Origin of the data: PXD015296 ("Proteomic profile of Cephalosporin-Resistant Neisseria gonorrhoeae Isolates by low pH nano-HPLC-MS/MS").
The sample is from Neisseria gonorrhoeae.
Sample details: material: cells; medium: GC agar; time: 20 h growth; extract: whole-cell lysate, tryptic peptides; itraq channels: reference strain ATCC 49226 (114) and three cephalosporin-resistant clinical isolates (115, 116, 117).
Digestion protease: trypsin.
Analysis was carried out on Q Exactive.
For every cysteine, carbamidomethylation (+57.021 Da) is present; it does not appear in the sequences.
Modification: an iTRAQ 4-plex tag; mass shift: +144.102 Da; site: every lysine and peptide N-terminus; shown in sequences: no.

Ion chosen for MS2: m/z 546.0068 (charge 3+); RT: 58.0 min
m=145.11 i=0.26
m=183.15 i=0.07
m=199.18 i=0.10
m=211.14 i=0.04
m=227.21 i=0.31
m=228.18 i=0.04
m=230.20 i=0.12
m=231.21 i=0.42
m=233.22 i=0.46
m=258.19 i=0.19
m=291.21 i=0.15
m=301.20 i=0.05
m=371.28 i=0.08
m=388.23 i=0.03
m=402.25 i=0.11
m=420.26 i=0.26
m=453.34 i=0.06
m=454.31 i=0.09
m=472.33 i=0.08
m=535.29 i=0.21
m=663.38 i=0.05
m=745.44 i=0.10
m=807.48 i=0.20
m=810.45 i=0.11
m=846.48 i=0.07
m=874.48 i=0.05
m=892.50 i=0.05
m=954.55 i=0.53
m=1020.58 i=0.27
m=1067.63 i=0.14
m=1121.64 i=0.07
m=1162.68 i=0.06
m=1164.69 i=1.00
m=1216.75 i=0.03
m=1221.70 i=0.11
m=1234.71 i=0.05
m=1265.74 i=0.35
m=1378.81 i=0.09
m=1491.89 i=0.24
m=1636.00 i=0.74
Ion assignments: 1164.69 y7, 1636.00 prec, 954.55 y5, 1265.74 y8, 145.11 whole tag, 420.26 y2, 535.29 y3, 807.48 y4, 258.19 b1, 291.21 y1, 1067.63 y6, 230.20 a1, 402.25 y2-H2O, 745.44 internal-PIFKD, 1378.81 y9, 454.31 b3-H2O, 371.28 b2, 472.33 b3, 183.15 internal-PI-CO, 874.48 internal-PIFKDE, 211.14 internal-PI, 388.23 internal-KD, 1216.75 b8
Interpretation: LITPIFKDEK (prob. 99%)
Calculated mass: 1634.9973 Da
Precursor mass error: +0.8 ppm
Matched intensity: 66%
Backbone bonds with an ion: 9 of 9
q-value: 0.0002
From protein: UPF0246 protein NGO_0461 (NGO_0461, Q5F9D8)
Residues: 188-197
Precursor neutral mass: 1634.999 Da